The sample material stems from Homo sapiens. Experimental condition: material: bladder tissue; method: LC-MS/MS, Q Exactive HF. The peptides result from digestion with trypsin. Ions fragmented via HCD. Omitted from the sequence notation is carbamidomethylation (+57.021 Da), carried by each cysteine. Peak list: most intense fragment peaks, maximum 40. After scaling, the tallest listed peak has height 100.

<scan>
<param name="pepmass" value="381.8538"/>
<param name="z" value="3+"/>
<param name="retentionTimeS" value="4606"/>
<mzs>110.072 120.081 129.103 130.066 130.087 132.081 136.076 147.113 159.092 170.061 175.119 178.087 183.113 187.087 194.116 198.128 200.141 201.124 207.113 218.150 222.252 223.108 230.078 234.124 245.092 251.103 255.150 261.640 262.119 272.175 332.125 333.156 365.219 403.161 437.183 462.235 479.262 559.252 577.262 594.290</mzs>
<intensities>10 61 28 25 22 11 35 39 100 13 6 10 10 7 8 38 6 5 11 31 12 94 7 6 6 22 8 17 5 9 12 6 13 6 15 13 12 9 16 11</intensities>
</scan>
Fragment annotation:
F immonium: 120.081
y1-H2O: 129.103
y1-NH3: 130.087
Y immonium: 136.076
y1: 147.113
W immonium: 159.092
y3++: 183.113
y2-H2O: 200.141
y2-NH3: 201.124
y2: 218.150
a2: 223.108
int DN: 230.078
int NF-CO: 234.124
b2: 251.103
int NF: 262.119
int NFA: 333.156
y3: 365.219
b3: 437.183
y4-NH3: 462.235
y4: 479.262
y5-NH3: 577.262
y5: 594.290
Putative peptide: SYWLDNFAK 0.99
Chemical formula: C55H74N12O15
Theoretical neutral mass: 1142.5397 Da
Explained intensity: 72%
Protein's organism: Homo sapiens
Measured neutral mass: 1142.540 Da